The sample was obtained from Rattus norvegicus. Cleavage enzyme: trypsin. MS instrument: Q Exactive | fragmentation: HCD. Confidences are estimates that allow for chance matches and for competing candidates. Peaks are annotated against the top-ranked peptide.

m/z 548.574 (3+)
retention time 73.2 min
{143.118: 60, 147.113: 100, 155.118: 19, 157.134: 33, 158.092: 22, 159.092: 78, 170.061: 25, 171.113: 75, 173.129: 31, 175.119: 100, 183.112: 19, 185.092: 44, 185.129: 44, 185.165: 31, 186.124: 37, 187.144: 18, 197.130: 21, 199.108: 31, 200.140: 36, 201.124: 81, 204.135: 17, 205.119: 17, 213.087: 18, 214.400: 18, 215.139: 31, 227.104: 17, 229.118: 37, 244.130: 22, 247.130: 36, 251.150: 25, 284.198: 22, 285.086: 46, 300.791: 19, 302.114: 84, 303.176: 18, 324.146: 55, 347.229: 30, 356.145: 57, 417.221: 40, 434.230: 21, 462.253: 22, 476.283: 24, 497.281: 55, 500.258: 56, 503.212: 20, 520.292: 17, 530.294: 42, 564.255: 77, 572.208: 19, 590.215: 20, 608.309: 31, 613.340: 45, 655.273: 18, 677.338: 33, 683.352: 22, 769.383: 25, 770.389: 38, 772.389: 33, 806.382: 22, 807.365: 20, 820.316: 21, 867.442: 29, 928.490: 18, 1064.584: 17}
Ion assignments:
ion	m/z
y1 +R	175.119
y2 +Q	303.176
y3 +N	417.221
y4 +M[+15.9949]	564.255
y5 +I	677.338
y6 +E	806.382
b5	590.215
y1-17	158.092
y4-64	500.258
y5-64	613.340
b5-18	572.208
b7-18	820.316
Top hit: M[+15.9949]SPEEFTEIM[+15.9949]NQR
Confidence: near certain
Mods: oxidation on M1 and oxidation on M10 | Theoretical neutral mass: 1642.6967 Da | Explained intensity: 21% | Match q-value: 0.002 | Neutral mass: 1642.700 Da | Residues the ladder does not order: M1-E5, F6-T7